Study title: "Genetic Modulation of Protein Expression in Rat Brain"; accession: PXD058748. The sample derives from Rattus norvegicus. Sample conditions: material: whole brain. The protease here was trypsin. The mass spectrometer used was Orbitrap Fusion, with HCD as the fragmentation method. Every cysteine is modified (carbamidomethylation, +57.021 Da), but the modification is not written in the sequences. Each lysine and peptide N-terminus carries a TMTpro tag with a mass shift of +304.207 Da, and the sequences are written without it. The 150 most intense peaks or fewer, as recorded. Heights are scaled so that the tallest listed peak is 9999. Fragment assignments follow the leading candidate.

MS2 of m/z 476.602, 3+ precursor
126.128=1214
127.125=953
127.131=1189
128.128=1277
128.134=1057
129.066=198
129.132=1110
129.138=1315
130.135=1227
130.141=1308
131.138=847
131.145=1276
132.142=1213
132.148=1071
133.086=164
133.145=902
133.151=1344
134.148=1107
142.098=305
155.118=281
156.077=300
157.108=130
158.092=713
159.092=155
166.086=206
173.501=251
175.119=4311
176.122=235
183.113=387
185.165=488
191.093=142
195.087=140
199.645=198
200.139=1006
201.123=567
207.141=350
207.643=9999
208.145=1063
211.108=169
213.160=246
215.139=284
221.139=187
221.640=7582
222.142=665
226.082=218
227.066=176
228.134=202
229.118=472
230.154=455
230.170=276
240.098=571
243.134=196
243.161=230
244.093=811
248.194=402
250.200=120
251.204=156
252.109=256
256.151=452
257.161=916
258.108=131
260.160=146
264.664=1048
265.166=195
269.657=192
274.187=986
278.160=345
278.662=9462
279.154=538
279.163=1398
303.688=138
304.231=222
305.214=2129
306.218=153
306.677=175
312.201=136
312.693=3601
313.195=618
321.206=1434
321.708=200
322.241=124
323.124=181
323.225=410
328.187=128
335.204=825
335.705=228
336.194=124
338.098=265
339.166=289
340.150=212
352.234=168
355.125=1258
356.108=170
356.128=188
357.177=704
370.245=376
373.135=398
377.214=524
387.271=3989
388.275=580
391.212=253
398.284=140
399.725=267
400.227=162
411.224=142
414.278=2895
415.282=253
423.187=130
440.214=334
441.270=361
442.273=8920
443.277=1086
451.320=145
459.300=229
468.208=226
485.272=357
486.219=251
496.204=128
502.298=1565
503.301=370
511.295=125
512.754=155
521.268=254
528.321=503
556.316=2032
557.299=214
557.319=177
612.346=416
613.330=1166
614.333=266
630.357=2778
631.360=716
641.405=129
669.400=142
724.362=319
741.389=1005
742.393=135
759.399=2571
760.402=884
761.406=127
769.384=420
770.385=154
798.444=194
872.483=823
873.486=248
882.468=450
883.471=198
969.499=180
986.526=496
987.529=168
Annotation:
126.128 → reporter
127.125 → reporter
127.131 → reporter
128.128 → reporter
128.134 → reporter
129.132 → reporter
129.138 → reporter
130.135 → reporter
130.141 → reporter
131.138 → reporter
131.145 → reporter
132.142 → reporter
132.148 → reporter
133.145 → reporter
133.151 → reporter
134.148 → reporter
157.108 → y1-H2O
158.092 → y1-NH3
175.119 → y1
176.122 → y1 iso1
185.165 → internal-LV-CO
200.139 → internal-NL-CO
201.123 → internal-DL-CO
213.160 → internal-LV
215.139 → internal-LE-CO
221.640 → b1++
222.142 → b1++ iso1
228.134 → internal-NL
229.118 → internal-DL
240.098 → internal-EQ-H2O
243.134 → internal-LE
244.093 → internal-QD
257.161 → y2-NH3
258.108 → internal-EQ
269.657 → b2-H2O++
274.187 → y2
278.662 → b2++
279.163 → b2++ iso1
305.214 → cleaved tag
306.218 → cleaved tag iso1
306.677 → y5-H2O++
328.187 → internal-DLV
335.204 → b3++
335.705 → b3++ iso1
339.166 → internal-NLE-H2O
355.125 → internal-EQD-H2O
356.128 → internal-EQD-H2O iso1
357.177 → internal-NLE
370.245 → y3-NH3
373.135 → internal-EQD
387.271 → y3
388.275 → y3 iso1
391.212 → b4-NH3++
399.725 → b4++
400.227 → b4++ iso1
414.278 → a1
415.282 → a1 iso1
442.273 → b1
443.277 → b1 iso1
485.272 → y4-NH3
486.219 → internal-LEQD
502.298 → y4
503.301 → y4 iso1
512.754 → b6-NH3++
521.268 → b6++
528.321 → a2
556.316 → b2
557.319 → b2 iso1
612.346 → y5-H2O
613.330 → y5-NH3
614.333 → y5-NH3 iso1
630.357 → y5
631.360 → y5 iso1
641.405 → a3
669.400 → b3
741.389 → y6-H2O
742.393 → y6-H2O iso1
759.399 → y6
760.402 → y6 iso1
761.406 → y6 iso2
798.444 → b4
872.483 → y7
873.486 → y7 iso1
969.499 → y8-NH3
986.526 → y8
987.529 → y8 iso1
Top candidate: HNLEQDLVR
Confidence: confident
PTMs: only the fixed ones; Elemental formula: C55[13C]7H103N17[15N]2O19; Monoisotopic mass: 1426.7853 Da; Bond coverage: 8 of 8; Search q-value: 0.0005; Measured neutral mass: 1426.784 Da; Stretches of unproven order: none